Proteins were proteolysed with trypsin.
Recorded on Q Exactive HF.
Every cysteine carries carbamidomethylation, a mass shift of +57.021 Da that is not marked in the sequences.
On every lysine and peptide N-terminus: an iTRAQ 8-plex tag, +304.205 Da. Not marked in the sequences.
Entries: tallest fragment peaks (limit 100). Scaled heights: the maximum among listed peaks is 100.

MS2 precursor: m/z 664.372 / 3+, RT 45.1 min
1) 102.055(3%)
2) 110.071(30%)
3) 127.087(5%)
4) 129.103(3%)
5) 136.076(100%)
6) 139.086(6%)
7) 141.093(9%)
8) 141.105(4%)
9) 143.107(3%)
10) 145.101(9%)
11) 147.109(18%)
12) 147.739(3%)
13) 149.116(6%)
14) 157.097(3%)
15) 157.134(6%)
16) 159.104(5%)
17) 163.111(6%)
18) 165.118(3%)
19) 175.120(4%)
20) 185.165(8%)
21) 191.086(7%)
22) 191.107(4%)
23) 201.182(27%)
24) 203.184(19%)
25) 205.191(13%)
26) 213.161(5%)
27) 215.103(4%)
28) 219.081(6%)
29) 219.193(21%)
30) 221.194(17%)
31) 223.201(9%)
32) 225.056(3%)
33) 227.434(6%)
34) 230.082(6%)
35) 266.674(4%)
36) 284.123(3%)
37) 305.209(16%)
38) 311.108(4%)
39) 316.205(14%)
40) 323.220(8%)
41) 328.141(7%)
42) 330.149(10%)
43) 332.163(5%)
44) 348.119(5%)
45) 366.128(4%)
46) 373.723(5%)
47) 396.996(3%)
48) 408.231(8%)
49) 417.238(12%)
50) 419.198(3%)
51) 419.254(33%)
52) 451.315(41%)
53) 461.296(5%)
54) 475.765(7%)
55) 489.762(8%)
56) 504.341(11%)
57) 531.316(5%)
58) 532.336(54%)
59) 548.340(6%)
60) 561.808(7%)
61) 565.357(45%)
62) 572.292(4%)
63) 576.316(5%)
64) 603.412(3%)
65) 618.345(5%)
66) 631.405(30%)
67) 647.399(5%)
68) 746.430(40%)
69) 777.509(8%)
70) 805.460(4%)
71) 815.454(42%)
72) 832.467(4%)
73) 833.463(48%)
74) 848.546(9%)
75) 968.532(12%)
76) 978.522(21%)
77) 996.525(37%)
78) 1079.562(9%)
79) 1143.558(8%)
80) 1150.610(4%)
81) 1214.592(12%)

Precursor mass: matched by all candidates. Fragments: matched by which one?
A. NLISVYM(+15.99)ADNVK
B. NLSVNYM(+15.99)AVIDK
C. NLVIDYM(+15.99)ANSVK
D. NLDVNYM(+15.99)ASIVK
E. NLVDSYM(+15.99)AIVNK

E, peptide NLVDSYM(+15.99)AIVNK. Counting the matched b and y ions gives 3 for A, 4 for B, 4 for C, 4 for D and 12 for E.

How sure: confident
Annotation:
136.076 → immonium Y
215.103 → internal-VD
219.081 → internal-M(+15.99)A
305.209 → intact tag
332.163 → internal-M(+15.99)AI
348.119 → internal-DSY-H2O
366.128 → internal-DSY
419.254 → b1
451.315 → y1
504.341 → a2
532.336 → b2
565.357 → y2
603.412 → a3
631.405 → b3
647.399 → y3-NH3
746.430 → b4
777.509 → y4
815.454 → b5-H2O
833.463 → b5
848.546 → y5
968.532 → a6
978.522 → b6-H2O
996.525 → b6
1079.562 → b7-CH4SO
1143.558 → b7
1214.592 → b8